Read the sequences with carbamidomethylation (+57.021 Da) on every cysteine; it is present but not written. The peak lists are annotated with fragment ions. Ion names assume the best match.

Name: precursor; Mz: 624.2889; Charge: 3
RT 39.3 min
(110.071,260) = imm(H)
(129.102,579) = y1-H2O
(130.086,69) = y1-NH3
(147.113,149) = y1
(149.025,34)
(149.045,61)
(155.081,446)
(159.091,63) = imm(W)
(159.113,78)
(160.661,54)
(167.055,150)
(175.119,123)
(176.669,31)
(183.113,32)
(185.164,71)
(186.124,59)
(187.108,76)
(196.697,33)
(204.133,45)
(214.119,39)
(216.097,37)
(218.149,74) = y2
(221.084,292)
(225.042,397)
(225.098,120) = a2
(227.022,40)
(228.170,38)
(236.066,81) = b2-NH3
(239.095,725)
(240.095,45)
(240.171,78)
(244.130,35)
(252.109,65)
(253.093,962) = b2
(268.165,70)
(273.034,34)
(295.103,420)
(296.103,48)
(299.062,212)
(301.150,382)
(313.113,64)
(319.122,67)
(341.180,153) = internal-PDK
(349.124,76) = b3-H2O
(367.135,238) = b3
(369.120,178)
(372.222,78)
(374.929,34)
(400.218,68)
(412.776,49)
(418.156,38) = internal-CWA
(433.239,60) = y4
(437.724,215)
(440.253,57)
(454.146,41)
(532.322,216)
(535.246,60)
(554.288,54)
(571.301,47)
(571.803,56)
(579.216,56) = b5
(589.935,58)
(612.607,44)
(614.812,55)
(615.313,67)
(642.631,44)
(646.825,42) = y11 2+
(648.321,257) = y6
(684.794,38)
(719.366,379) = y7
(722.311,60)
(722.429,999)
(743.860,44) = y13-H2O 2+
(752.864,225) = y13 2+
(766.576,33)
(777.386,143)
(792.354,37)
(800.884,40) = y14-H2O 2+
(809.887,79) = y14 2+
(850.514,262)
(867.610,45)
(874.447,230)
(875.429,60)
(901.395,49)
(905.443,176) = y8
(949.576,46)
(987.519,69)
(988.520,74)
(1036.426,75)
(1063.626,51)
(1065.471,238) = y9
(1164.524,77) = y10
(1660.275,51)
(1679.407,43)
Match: N[Deamidated]HNPDKVCWATNSQAK (near certain)
Modifications: deamidation on N1
Error: +1.1 ppm
Bond coverage: 11 of 15
Species: Homo sapiens
Neutral mass: 1869.845 Da
Order not shown by the fragments: N1-H2, P4-D5, T11-N12, S13-Q14

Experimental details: Sample origin: Homo sapiens. Sample details: material: ejaculated spermatozoa. Proteolysis: trypsin. Ion dissociation was performed by HCD.